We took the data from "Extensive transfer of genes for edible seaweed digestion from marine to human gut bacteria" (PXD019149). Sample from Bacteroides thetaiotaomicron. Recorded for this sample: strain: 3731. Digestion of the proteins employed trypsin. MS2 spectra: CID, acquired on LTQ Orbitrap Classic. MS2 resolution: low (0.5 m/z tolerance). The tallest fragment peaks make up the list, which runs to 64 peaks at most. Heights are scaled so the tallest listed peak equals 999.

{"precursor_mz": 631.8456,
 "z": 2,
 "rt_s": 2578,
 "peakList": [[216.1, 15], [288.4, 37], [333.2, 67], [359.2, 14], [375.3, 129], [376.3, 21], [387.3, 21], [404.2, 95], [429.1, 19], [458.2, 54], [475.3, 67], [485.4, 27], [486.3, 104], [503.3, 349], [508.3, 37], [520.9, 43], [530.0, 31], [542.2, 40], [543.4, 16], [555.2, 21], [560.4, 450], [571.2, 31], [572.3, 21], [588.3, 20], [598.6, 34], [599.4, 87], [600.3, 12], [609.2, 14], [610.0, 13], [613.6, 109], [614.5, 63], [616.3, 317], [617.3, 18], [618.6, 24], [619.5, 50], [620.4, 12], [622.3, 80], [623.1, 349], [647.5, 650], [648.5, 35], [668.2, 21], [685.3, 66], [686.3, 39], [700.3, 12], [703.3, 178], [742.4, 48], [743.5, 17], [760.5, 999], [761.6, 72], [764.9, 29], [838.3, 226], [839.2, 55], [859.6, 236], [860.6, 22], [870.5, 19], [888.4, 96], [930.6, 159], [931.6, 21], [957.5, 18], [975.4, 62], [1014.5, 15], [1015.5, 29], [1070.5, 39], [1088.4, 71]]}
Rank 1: FGQAVLSGQSIR
How sure: very high
Alternative assignments: n/a
Modified residues: none; Molecular formula: C55H91N17O17; Monoisotopic mass: 1261.6779 Da; Share of listed intensity explained: 77%; Bond coverage: 8 of 11; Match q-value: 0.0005; Order taken from the database: F1-G2, G8-Q9, I11-R12
Ions assigned: 760.5 = y7, 647.5 = y6, 560.4 = y5, 503.3 = y4 or b5, 623.1 = parent-18^2+, 616.3 = b6, 859.6 = y8, 703.3 = b7, 930.6 = y9, 375.3 = y3, 486.3 = b5-17 or y4-17, 888.4 = b9, 404.2 = b4, 599.4 = b6-17, 761.6 = y7 iso1, 333.2 = b3, 475.3 = a5, 685.3 = b7-18, 975.4 = b10, 542.2 = y5-18, 648.5 = y6 iso1, 530.0 = y10^2+, 931.6 = y9 iso1, 387.3 = b4-17, 957.5 = b10-18, 617.3 = b6 iso1, 600.3 = b6-17 iso1